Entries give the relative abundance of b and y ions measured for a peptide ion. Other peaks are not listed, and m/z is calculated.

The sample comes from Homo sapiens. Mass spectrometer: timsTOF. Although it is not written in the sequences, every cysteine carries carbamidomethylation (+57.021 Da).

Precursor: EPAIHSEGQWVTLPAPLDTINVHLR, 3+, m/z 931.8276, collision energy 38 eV
288.20 15 y2
425.26 34 y3
426.76 36 y7++
484.27 71 y8++
524.33 34 y4
548.28 13 b5
568.26 37 b10++
589.34 21 y10++
617.80 32 b11++
624.86 37 y11++
638.37 24 y5
668.32 42 b12++
673.38 100 y12++
724.86 50 b13++
729.92 9 y13++
773.39 40 b14++
780.45 31 y14++
808.91 26 b15++
821.38 23 b8
852.51 17 y7
913.98 26 b17++
923.02 29 y16++
949.44 15 b9
967.53 40 y8
1078.55 21 b20++
1123.60 23 y20++
1135.52 11 b10
1177.67 64 y10
1192.13 31 y21++
1234.59 17 b11
1248.67 15 y22++
1248.71 12 y11
1253.64 40 b23++
1335.63 22 b12
1345.76 19 y12
1448.72 26 b13
1458.84 9 y13

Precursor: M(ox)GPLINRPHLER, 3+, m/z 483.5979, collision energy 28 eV
302.12 13 b3
404.23 19 y6++
415.20 38 b4
417.25 21 y3
461.25 41 y7++
516.77 27 b9++
517.80 37 y8++
528.29 15 b5
554.30 12 y4
573.32 21 b10++
574.34 66 y9++
622.86 98 y10++
642.33 21 b6
651.36 13 y5
651.38 100 y11++
895.48 14 b8
921.50 7 y7
1145.62 20 b10

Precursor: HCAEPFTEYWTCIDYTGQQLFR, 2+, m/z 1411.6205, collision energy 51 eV
298.10 100 b2
498.18 69 b4
742.30 70 b6
849.46 55 y7
1321.53 43 b10

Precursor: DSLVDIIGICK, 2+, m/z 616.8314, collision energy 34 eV
307.14 54 y2
316.15 38 b3
415.22 40 b4
420.23 26 y3
477.25 61 y4
530.25 37 b5
590.33 48 y5
643.33 23 b6
703.42 44 y6
756.41 15 b7
813.44 12 b8
818.44 91 y7
917.51 100 y8
1030.60 31 y9

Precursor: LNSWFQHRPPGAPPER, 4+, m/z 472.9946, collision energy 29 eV
228.13 63 b2
362.19 84 y7++
401.21 71 y3
410.72 100 y8++
488.77 31 y9++
498.27 48 y4
535.27 61 b8++
557.30 53 y10++
569.30 25 y5
621.33 77 y11++
626.33 41 y6
632.32 21 b10++
660.83 79 b11++
694.86 81 y12++
696.35 45 b12++
723.38 27 y7
787.90 39 y13++
820.43 23 y8
831.42 45 y14++
1069.53 48 b8
1320.66 23 b11

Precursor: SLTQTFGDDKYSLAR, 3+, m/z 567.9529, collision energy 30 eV
302.17 70 b3
426.73 64 y7++
446.27 39 y4
586.29 31 y10++
609.34 38 y5
628.79 71 b11++
636.81 67 y11++
678.35 59 b6
700.84 24 y12++
728.85 46 b13++
735.37 58 b7
737.43 38 y6
751.37 100 y13++
807.91 41 y14++
852.46 23 y7
967.48 37 y8
1024.51 81 y9
1171.57 27 y10
1272.62 29 y11

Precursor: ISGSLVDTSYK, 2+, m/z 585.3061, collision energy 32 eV
258.14 43 b3
310.18 23 y2
345.18 30 b4
397.21 48 y3
498.26 46 y4
557.33 25 b6
613.28 52 y5
672.36 27 b7
712.35 26 y6
773.40 20 b8
825.44 18 y7
912.47 16 y8
969.49 46 y9
1056.52 100 y10

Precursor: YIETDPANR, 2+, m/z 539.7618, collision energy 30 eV
277.15 8 b2
289.16 4 y2
360.20 2 y3
406.20 5 b3
457.25 85 y4
507.24 2 b4
572.28 7 y5
622.27 1 b5
673.33 37 y6
790.36 1 b7
802.37 100 y7
904.40 1 b8
915.45 9 y8